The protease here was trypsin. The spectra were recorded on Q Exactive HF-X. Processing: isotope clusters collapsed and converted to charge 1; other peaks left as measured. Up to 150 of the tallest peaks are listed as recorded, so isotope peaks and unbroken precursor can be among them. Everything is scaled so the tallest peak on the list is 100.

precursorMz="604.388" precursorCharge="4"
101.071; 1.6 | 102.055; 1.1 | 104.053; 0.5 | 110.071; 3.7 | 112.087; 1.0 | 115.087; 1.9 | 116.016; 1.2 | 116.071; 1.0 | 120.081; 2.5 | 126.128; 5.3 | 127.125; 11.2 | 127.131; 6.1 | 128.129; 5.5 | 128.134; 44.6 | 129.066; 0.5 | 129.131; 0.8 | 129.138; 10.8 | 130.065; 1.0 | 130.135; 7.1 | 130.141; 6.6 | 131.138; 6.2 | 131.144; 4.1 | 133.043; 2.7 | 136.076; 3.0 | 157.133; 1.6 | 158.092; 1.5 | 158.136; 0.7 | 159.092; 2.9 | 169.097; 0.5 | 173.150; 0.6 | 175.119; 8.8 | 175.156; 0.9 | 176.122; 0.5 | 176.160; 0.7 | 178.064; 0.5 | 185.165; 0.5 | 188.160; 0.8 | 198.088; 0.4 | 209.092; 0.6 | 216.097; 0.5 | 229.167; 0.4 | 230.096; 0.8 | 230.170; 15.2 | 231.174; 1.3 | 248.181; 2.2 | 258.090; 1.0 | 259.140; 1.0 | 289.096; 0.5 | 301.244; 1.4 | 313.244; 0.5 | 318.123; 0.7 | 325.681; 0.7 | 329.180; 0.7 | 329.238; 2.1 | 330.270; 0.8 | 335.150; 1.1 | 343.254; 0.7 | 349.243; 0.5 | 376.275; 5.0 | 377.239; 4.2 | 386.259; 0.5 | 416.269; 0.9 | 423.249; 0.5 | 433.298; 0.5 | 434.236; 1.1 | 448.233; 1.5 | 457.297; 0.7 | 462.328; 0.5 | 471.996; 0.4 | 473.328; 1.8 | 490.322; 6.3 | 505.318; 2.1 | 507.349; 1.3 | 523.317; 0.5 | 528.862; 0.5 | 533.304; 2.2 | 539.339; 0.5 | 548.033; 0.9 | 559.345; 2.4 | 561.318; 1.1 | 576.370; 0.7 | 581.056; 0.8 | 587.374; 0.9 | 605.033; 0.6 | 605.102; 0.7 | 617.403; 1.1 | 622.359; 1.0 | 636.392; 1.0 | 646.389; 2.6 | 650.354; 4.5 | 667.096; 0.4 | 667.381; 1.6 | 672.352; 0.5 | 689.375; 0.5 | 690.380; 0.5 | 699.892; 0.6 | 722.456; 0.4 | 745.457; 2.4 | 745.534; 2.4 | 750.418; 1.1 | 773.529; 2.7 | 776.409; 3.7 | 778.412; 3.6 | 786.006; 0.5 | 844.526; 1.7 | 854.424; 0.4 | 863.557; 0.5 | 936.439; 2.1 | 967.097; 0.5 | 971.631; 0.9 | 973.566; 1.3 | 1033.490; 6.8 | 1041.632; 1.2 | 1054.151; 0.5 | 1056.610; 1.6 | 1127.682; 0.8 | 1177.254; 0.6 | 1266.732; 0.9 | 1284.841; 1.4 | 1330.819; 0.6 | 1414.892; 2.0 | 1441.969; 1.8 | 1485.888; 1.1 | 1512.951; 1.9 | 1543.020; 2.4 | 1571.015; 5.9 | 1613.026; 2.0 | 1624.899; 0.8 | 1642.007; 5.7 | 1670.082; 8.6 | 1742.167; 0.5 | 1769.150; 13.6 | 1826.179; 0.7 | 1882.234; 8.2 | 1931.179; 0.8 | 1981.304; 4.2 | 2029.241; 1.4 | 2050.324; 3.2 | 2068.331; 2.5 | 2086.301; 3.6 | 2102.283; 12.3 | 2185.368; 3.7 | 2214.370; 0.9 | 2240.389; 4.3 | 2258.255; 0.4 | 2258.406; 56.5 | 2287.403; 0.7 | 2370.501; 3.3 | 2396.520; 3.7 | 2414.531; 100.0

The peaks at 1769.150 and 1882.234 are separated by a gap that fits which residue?
The residue mass of leucine or isoleucine (L/I) is 113.084, which matches the gap of 113.084.

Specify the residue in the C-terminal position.
Arginine, i.e. R.

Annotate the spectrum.
2414.531: precursor | 128.134: reporter ion | 230.170: tag ion | 1769.150: b10 | 127.125: reporter ion | 129.138: reporter ion | 175.119: y1 | 1670.082: b9 | 1882.234: b11 | 130.135: reporter ion | 130.141: reporter ion | 131.138: reporter ion | 127.131: reporter ion | 1571.015: b8 | 1642.007: y13 | 128.129: reporter ion | 126.128: reporter ion | 1981.304: b12 | 131.144: reporter ion | 2086.301: y15 | 2050.324: b13-H2O | 773.529: b3 | 646.389: y6 | 2068.331: b13 | 1543.020: a8 | 745.534: a3 | 745.457: y7 | 533.304: y5 | 329.238: b1 | 1441.969: b7 | 844.526: y8 | 158.092: y1-NH3 | 301.244: a1 | 973.566: y9 | 231.174: tag ion iso1 | 434.236: y4 | 102.055: Imm-E | 259.140: y2-NH3 | 112.087: Imm-R-NH3 | 971.631: b5 | 416.269: b2 | 129.131: reporter ion | 1330.819: y10 | 176.122: y1 iso1 | 786.006: b8++ | 667.096: y14+++ | 722.456: y11++

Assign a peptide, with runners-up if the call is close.
[TMT6plex]-VSK[TMT6plex]PTLK[TMT6plex]EVVIVSATR
Confidence in the match: near certain

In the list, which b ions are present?
b1, b2, b3, b5, b7, b8, b9, b10, b11, b12 and b13.

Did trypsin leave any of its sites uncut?
1, after K7.